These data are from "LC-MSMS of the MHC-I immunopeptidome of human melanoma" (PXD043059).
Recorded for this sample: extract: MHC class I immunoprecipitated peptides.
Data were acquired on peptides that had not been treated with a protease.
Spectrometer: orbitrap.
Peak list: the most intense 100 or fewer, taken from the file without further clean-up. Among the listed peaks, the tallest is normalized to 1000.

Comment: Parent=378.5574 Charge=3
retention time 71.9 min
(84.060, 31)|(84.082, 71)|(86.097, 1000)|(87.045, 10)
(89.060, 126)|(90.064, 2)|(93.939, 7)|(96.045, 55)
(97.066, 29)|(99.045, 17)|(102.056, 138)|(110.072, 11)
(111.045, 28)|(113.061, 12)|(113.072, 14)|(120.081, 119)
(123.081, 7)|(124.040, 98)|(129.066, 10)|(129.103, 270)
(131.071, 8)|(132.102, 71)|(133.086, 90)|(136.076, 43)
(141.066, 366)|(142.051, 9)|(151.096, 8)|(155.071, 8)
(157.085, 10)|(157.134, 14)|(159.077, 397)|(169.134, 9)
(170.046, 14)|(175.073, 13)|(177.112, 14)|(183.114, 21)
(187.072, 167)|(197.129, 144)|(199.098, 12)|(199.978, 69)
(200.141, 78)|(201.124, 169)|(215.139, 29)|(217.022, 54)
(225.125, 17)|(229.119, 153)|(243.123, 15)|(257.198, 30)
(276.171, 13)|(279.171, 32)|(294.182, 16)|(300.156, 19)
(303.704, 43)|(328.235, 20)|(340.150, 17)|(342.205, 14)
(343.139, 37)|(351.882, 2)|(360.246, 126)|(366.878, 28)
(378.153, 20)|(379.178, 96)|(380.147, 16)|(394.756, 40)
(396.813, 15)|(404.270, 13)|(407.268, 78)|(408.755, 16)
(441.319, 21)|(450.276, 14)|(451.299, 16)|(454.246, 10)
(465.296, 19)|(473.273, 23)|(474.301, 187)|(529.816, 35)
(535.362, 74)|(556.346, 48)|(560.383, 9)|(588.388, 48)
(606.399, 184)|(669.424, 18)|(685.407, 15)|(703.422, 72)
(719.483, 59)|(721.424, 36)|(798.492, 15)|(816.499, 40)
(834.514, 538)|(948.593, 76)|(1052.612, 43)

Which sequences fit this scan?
{"GEIDKAIKFL": "high"}

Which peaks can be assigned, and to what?
y1 (132.102) | y2 (279.171) | y3 (407.268) | y6 (719.483) | y6²⁺ (360.246) | y7 (834.514) | y8²⁺ (474.301) | b2 (187.072) | b3 (300.156) | y7-H2O (816.499) | y7-H2O²⁺ (408.755) | y8-H2O²⁺ (465.296) | y9-H2O²⁺ (529.816) | a2 (159.077) | int. KA (200.141) | int. ID-CO (201.124) | int. ID (229.119) | int. KF (276.171) | int. KAIK (441.319) | Imm-K-NH3 (84.082) | Imm-L/I (86.097) | Imm-E (102.056) | Imm-F (120.081)

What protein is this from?
Tetratricopeptide repeat protein 39B (TTC39B, Q5VTQ0), residues 640 to 649.